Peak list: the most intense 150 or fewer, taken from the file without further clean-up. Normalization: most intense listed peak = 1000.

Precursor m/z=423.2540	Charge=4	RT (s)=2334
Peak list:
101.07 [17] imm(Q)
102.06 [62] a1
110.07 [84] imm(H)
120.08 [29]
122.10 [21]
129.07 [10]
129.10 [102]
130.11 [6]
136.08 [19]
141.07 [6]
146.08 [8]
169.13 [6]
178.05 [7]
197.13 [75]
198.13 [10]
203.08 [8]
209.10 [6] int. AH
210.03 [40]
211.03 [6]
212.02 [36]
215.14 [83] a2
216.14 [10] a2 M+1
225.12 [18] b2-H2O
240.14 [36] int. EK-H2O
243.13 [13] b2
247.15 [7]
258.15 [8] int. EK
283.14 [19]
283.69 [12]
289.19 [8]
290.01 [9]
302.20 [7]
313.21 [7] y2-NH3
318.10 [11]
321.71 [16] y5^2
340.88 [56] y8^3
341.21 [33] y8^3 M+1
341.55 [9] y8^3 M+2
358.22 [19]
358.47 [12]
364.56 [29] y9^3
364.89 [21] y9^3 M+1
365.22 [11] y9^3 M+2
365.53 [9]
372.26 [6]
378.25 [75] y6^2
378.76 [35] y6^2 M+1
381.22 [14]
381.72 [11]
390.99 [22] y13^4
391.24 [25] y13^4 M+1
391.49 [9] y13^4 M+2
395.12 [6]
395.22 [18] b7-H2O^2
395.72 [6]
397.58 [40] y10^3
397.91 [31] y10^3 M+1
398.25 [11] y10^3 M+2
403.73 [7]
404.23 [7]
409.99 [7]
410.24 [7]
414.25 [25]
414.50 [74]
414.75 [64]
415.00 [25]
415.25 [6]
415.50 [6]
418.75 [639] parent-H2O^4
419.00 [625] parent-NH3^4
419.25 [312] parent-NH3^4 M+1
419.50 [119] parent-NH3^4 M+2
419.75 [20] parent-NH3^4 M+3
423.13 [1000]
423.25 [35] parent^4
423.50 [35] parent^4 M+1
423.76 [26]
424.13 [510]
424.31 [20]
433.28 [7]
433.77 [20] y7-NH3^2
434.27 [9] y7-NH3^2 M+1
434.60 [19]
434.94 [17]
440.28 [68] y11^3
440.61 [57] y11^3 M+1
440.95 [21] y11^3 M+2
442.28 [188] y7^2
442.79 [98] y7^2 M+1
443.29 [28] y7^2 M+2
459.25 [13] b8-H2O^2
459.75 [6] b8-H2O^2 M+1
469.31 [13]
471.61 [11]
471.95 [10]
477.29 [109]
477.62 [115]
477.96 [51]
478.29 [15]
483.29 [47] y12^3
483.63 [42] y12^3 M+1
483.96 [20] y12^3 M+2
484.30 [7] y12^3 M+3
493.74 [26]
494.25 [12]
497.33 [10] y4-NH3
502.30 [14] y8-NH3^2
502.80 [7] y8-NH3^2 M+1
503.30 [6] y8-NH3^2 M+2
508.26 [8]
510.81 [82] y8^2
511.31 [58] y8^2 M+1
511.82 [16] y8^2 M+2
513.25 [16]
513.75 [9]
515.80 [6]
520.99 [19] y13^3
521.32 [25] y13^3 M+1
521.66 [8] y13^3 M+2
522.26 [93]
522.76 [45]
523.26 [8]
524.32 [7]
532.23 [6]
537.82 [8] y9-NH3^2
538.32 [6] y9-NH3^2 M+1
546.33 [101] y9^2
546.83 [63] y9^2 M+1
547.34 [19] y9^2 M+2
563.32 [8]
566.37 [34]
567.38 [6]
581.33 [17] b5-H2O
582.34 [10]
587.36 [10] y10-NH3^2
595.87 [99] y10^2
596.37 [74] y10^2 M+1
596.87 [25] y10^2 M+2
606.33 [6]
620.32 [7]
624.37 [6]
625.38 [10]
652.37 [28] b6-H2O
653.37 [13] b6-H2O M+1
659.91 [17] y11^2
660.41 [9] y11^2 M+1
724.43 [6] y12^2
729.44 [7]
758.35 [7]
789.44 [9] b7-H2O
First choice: ELEKVAHQLQALRR-(-0.98)
Assignment confidence: confident
Elemental formula: C73H128N26O20
Calculated monoisotopic mass: 1688.9798 Da
Error: +4.2 ppm
Intensity explained: 56%
Bonds covered: 9 of 13
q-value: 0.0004
Taxon: Homo sapiens
Neutral mass: 1688.987 Da
Residues whose order the peaks leave open: Q10-R14

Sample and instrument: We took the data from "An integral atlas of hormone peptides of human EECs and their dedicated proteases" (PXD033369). Sample: Homo sapiens. Sample details: genotype: wild type. Sample preparation did not include digestion with a protease. Spectra from Orbitrap Exploris 480.